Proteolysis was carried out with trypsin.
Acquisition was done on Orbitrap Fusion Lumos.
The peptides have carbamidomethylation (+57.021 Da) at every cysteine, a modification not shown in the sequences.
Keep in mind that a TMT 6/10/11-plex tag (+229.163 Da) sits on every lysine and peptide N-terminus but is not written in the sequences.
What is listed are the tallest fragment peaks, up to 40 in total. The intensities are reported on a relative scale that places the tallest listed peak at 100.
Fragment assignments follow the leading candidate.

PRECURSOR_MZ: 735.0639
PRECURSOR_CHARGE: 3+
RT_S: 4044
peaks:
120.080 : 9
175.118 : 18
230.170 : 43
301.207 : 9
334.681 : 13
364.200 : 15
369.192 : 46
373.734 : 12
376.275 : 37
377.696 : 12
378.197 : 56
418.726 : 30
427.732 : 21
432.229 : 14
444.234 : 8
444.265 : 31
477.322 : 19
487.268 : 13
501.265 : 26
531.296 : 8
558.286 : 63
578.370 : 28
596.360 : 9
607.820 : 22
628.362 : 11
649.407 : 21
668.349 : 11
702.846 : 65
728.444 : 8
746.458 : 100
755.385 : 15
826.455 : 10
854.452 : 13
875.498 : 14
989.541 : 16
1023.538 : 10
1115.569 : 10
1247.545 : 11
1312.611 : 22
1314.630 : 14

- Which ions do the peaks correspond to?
  746.46 y5; 558.29 b8++; 378.20 b5++; 369.19 b5-H2O++; 230.17 whole tag; 376.28 y1; 444.27 b2; 418.73 b6-H2O++; 578.37 y3; 501.27 b7++; 607.82 b9++; 649.41 y4; 427.73 b6++; 477.32 y2; 989.54 y7; 755.39 b5; 875.50 y6; 854.45 b6; 334.68 b4++; 373.73 y5++; 668.35 b4; 1115.57 b8; 826.46 a6; 120.08 imm. F; 728.44 y5-H2O; 531.30 b3

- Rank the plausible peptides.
  VN(deam)SHSVFNVNEPATTK (prob. 98%)

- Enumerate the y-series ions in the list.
  y1, y2, y3, y4, y5, y6 and y7.